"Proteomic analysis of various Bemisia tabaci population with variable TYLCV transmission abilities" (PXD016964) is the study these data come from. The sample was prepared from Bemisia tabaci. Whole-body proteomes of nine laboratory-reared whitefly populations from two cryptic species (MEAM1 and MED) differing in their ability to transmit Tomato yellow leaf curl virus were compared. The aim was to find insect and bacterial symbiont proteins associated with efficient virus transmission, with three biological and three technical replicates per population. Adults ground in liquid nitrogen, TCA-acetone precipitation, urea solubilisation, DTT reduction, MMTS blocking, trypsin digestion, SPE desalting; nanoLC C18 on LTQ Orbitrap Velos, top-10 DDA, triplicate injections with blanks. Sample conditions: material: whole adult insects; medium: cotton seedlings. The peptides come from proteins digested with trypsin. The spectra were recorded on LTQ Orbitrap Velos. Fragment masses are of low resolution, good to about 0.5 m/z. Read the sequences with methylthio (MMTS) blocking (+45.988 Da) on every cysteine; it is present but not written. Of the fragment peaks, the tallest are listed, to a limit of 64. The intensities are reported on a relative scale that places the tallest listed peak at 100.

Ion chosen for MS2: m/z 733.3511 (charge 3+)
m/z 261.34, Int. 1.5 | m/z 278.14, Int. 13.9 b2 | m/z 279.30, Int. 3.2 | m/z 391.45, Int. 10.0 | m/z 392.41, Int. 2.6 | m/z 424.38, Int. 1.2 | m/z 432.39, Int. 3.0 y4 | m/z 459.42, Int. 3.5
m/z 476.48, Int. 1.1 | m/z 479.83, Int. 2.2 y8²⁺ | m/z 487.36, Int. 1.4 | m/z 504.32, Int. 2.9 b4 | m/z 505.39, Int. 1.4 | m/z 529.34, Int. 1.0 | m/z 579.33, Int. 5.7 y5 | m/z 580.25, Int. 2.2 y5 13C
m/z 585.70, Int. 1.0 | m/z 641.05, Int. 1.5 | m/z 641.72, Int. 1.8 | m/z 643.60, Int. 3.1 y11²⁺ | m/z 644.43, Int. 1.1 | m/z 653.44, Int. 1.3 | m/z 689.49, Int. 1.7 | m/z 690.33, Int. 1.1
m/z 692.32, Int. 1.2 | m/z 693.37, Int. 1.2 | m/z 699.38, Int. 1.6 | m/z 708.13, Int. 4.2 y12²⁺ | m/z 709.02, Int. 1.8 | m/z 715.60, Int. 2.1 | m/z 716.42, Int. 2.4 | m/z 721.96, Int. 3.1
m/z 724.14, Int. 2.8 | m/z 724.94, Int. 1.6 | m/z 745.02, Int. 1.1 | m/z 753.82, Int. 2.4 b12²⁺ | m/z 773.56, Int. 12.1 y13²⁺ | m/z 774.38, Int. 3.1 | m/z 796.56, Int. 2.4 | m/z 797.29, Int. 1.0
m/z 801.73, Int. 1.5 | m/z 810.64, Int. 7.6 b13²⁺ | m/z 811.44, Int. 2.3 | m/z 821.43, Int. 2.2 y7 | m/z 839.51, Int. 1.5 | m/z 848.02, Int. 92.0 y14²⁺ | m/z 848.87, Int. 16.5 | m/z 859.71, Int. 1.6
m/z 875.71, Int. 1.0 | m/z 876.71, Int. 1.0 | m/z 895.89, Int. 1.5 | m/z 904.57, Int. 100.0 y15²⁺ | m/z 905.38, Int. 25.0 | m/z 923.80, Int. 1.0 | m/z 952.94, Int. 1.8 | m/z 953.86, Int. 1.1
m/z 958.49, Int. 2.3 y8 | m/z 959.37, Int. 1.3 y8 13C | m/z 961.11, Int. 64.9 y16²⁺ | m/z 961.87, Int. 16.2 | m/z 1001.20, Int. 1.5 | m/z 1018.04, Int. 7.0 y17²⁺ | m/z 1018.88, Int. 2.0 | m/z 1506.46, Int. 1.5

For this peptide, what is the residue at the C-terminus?
R (arginine).

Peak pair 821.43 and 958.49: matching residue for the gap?
The gap is 137.06, which matches histidine (H), residue mass 137.06.

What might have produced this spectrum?
YNIICMEDLVHEIFTVGR
How sure: very high

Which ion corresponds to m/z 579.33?
At m/z 579.33 the ion is y5, which denotes the last 5 residues (FTVGR), charge 1+.